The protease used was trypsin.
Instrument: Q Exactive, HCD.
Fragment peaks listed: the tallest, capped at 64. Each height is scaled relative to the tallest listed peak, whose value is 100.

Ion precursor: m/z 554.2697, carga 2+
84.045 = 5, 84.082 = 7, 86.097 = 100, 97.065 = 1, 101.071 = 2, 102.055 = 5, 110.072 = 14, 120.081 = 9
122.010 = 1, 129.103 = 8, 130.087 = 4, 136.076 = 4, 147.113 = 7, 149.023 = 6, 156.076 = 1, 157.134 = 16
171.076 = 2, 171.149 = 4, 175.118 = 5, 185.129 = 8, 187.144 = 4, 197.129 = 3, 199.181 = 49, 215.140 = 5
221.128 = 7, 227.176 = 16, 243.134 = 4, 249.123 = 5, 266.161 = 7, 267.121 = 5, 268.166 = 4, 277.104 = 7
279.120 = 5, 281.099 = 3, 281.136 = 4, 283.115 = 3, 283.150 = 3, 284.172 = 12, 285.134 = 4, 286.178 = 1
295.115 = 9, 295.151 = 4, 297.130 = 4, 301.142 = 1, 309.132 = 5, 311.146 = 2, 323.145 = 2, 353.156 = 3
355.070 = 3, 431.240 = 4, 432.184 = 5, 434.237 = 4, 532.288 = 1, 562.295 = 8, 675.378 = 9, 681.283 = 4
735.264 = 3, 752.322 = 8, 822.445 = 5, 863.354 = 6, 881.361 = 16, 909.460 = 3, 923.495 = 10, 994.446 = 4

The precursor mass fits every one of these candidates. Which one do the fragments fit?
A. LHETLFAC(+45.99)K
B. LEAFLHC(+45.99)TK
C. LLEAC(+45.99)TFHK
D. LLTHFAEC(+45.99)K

LLEAC(+45.99)TFHK (C).

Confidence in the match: 0.99
Identified fragments:
y(1) +K: 147.113
y(2) +H: 284.172
y(3) +F: 431.240
y(4) +T: 532.288
y(5) +C(+45.99): 681.283
y(6) +A: 752.322
y(7) +E: 881.361
y(8) +L: 994.446
b(2) +LL: 227.176
y(1)-H2O: 129.103
y(1)-NH3: 130.087
y(2)-H2O: 266.161
y(7)-H2O: 863.354
y(7)-H2O++: 432.184
a(2): 199.181
int LE-CO: 215.140
int TF-CO: 221.128
int LE: 243.134
int TF: 249.123
int FH: 285.134
Imm-E-H2O: 84.045
Imm-K-NH3: 84.082
Imm-L/I: 86.097
Imm-E: 102.055
Imm-H: 110.072
Imm-F: 120.081